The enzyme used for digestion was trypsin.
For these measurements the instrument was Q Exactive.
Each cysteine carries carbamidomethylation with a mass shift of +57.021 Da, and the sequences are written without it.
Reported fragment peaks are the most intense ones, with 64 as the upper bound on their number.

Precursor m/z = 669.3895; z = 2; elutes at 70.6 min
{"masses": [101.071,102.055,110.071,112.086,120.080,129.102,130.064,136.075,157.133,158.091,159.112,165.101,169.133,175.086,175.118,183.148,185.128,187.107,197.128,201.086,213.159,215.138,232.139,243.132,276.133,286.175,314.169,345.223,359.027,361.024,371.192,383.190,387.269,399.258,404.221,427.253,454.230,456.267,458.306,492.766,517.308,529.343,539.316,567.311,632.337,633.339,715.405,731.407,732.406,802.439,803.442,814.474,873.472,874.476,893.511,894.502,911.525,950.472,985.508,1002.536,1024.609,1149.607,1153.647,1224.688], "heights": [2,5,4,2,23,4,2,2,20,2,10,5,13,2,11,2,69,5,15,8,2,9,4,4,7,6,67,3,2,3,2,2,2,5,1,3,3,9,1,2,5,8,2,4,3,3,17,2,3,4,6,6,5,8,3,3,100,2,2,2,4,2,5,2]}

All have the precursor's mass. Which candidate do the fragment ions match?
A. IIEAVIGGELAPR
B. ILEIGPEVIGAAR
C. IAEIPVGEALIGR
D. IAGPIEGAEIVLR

Choice C (IAEIPVGEALIGR).

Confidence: almost certain
Identified fragments:
ion	m/z
E immonium	102.055
R-NH3 immonium	112.086
a2	157.133
y1-NH3	158.091
internal-PV-CO	169.133
y1	175.118
b2	185.128
internal-PV	197.128
internal-AE	201.086
internal-EI-CO	215.138
y2	232.139
internal-EI	243.132
a3	286.175
b3	314.169
y3	345.223
internal-GEAL	371.192
internal-PVGE	383.190
a4	399.258
b4	427.253
internal-PVGEA	454.230
y9(2+)	456.267
y4	458.306
y5	529.343
internal-PVGEAL	567.311
y7	715.405
y8	814.474
y9-H2O	893.511
y9-NH3	894.502
y9	911.525
y10	1024.609
y11	1153.647
y12	1224.688
Likely co-fragmented peptide: SVFQAAVDLTGAR (2+, m/z 667.85): b2 187.107, y4 404.221, y5 517.308, y6 632.337, y8 802.439, y9 873.472